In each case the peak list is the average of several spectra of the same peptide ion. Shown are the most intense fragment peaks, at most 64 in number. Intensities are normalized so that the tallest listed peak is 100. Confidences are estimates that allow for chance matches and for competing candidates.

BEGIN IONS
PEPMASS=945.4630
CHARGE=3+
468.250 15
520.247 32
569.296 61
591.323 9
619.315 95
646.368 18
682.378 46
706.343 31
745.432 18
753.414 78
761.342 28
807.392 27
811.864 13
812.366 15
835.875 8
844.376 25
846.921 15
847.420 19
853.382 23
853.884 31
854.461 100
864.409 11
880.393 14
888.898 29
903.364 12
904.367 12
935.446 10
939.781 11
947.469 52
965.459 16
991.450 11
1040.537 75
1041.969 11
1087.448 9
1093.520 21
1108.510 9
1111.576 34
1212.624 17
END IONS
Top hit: PAGFFVSTGTQGGGQETTAWTAITQLAH (99%)
Formula: C126H188N34O41 | Intensity explained: 66% | Backbone bonds with an ion: 15 of 27
Ions assigned:
mz,ion
854.461,y8+
619.315,b6+
753.414,y7+
1040.537,y9+
569.296,y5+
682.378,y6+
1111.576,y10+
520.247,b5+
706.343,b7+
807.392,b8+
1093.520,b11+
1212.624,y11+
965.459,b10+
468.250,y4+
939.781,precursor-NH3+++
864.409,b9+
935.446,y18++
1108.510,y22++
591.323,a6+

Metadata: Sample: Zea mays. MS/MS fragmentation: CID.